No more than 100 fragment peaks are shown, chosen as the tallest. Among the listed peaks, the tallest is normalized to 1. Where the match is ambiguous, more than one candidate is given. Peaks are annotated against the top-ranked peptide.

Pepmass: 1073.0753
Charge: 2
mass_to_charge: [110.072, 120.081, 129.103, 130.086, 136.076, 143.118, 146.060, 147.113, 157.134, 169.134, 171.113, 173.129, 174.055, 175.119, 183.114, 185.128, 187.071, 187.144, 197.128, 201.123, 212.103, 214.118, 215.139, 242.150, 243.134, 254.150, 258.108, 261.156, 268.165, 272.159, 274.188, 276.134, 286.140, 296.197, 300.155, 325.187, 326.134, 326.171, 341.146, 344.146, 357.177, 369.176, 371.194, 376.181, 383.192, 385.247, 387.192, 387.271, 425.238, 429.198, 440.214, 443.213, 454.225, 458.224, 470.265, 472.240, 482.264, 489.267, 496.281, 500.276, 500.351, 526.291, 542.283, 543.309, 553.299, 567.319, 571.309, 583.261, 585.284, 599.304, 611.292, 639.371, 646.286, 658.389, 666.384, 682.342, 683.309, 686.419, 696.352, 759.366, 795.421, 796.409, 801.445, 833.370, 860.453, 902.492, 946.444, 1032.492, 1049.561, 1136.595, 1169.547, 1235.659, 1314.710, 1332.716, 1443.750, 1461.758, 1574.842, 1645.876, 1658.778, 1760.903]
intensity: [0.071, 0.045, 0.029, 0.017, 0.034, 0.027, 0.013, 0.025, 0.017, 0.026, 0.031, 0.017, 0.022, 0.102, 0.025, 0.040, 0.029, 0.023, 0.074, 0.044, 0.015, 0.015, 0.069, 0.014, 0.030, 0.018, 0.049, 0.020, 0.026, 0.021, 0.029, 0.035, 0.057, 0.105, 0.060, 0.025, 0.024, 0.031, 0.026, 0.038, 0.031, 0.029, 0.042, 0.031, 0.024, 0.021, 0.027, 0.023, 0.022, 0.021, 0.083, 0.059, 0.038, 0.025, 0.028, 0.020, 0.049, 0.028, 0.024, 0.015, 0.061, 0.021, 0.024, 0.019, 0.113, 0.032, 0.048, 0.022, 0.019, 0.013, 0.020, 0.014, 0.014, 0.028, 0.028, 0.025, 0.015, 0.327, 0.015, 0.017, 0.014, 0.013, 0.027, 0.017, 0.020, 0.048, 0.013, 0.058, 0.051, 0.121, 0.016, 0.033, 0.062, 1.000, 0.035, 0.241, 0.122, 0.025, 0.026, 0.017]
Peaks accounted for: {"y12": 1332.716, "y6": 686.419, "y13": 1461.758, "y14": 1574.842, "y10": 1136.595, "b6-H2O": 553.299, "b3-H2O": 296.197, "y1": 175.119, "b2-H2O": 197.128, "b2": 215.139, "y12-H2O": 1314.710, "y4": 500.351, "int. DAL": 300.155, "int. VAD": 286.140, "y9": 1049.561, "int. ADA": 258.108, "b5-H2O": 482.264, "b6": 571.309, "y8": 902.492, "F immonium": 120.081, "int. TV": 201.123, "int. ADAL": 371.194, "int. AL": 185.128, "y13-H2O": 1443.750, "y11": 1235.659, "int. VADA": 357.177, "int. EPV": 326.171, "int. VA": 171.113, "int. LE": 243.134, "y2": 274.188, "int. AD": 187.071, "b7-H2O": 666.384, "int. TVAD": 387.192, "y7": 801.445, "int. VA-CO": 143.118, "int. TV-H2O": 183.114, "y15": 1645.876, "y3": 387.271, "a2": 187.144, "b4": 385.247, "int. TVA": 272.159, "int. DALE": 429.198, "a6": 543.309, "int. TVA-H2O": 254.150, "y16": 1760.903, "int. TV-CO": 173.129, "int. AL-CO": 157.134, "b5": 500.276, "b8-H2O": 795.421}
Top hit: LTVADALEPVSFTDGEIIVR
Confidence: 99%
Chemical formula: C96H157N23O32
Precursor mass error: -0.2 ppm
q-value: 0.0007
Stretches of unproven order: L1-T2, V3-A4, G15-E16

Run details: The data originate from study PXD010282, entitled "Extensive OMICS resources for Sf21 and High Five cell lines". Species listed for the study: Spodoptera frugiperda and Trichoplusia ni. Recorded for this sample: strain: Sf21; material: cells; extract: tryptic peptides, high pH reversed-phase prefractionated; method: MaxQuant Andromeda peak list, HCD FTMS. The proteins underwent trypsin digestion. Where isotope peaks gave a fragment's charge, it was converted to its singly charged m/z.